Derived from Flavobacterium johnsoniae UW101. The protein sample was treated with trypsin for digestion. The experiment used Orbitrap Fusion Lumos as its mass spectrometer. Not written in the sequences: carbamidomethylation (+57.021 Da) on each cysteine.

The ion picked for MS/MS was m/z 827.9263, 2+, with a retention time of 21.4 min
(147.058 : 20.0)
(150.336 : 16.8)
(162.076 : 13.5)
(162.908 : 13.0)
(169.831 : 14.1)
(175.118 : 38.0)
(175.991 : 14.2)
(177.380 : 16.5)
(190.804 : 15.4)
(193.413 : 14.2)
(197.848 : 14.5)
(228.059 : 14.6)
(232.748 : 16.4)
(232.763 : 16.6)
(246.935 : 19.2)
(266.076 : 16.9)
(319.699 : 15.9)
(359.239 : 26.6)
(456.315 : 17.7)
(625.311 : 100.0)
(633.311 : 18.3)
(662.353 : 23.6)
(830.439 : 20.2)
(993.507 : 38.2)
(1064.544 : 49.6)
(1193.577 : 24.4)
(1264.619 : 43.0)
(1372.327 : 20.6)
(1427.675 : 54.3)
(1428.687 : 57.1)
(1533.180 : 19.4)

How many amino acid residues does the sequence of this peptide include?
Length: 14 residues.

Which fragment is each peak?
175.118 y1+ +R
359.239 y3+ +AI
830.439 y7+
993.507 y8+ +Y
1064.544 y9+ +A
1193.577 y10+ +E
1264.619 y11+ +A
1427.675 y12+ +Y
662.353 b6+
1428.687 y12+ isotope

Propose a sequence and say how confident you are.
KVYAEAYNNKDAIR (0.99)

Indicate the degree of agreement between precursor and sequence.
Expected m/z 827.9310; deviation -5.7 ppm.

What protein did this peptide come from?
Alpha/beta hydrolase fold protein (Fjoh_3105, A5FF96), residues 200 to 213.